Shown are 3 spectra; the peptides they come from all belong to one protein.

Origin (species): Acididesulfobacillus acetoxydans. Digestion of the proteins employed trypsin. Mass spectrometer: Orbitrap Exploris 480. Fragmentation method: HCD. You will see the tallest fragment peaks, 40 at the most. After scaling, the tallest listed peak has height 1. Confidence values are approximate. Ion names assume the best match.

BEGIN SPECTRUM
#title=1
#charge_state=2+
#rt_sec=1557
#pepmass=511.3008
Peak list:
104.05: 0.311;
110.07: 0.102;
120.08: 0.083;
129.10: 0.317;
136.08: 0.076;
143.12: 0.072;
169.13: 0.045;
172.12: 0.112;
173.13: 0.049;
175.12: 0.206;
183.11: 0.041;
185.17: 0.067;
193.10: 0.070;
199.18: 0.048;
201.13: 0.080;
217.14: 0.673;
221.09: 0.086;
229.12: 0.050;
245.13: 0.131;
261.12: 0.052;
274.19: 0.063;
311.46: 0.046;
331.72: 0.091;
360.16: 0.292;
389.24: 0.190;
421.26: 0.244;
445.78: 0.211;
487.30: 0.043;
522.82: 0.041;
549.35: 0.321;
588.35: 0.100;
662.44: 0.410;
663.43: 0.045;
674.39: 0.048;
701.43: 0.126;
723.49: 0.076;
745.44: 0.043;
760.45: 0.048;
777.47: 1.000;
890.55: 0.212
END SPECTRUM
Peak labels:
175.12 y1 +R
274.19 y2 +V
421.26 y3 +F
549.35 y4 +K
662.44 y5 +L
331.72 y5²⁺
777.47 y6 +D
389.24 y6²⁺
890.55 y7 +L
445.78 y7²⁺
245.13 b2 +ML
360.16 b3 +D
760.45 y6-NH3
217.14 a2
201.13 int(LD-CO)
229.12 int(LD)
104.05 immonium M
120.08 immonium F
Matches:
- MLDLKFVR - near certain

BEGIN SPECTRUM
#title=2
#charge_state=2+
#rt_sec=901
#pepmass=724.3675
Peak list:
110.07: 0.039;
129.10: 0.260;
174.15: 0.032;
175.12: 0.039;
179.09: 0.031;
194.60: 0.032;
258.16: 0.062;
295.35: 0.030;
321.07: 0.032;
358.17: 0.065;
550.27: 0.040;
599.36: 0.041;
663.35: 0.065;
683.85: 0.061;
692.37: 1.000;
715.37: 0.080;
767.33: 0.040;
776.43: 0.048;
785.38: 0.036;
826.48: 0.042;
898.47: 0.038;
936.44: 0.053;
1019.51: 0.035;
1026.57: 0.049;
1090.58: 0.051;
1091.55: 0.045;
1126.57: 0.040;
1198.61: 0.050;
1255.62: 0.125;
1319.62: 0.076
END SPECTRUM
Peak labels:
175.12 y1 +R
550.27 y4 +VEM[Oxidation]
663.35 y5 +I
776.43 y6 +L
1019.51 y8 +EN
1319.62 y12
358.17 b4
785.38 b8
898.47 b9 +I
1126.57 b11 +VE
258.16 y2-CH4SO
826.48 y7-CH4SO
1198.61 y11-CH4SO
1255.62 b12-H2O
692.37 prec-CH4SO²⁺
715.37 prec-H2O²⁺
Matches:
- KGGDAENLIVEM[Oxidation]R - near certain

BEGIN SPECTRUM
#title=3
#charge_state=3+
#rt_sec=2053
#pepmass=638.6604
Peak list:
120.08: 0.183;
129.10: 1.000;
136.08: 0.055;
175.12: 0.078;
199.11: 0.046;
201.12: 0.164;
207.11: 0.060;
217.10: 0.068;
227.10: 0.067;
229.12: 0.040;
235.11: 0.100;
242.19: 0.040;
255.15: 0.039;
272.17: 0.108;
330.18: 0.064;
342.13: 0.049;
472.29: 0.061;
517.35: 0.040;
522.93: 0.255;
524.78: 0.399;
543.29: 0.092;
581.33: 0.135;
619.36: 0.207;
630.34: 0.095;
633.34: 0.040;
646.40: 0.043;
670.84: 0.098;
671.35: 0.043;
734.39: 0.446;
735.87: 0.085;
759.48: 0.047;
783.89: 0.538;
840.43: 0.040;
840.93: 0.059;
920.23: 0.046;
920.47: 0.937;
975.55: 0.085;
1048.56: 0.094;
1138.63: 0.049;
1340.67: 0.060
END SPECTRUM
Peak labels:
175.12 y1 +R
517.35 y4 +KLT
646.40 y5 +E
759.48 y6 +L
975.55 y8 +SE
1138.63 y9 +Y
1340.67 y11 +DS
670.84 y11²⁺
783.89 y13²⁺ +PE
522.93 y13³⁺
840.43 y14²⁺ +L
235.11 b2 +FS
217.10 b2-H2O
330.18 b3-H2O
207.11 a2
342.13 int(PED)
120.08 immonium F
136.08 immonium Y
840.93 y14²⁺+i
Matches:
- FSLPEDSYSELEKLTR - near certain

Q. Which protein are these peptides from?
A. Serine--tRNA ligase (serS, A0A8S0W1T1).

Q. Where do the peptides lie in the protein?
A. MLDLKFVR (1-8), KGGDAENLIVEMR (64-76), FSLPEDSYSELEKLTR (287-302).

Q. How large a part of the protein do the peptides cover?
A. 9%, that is 37 of 421 residues.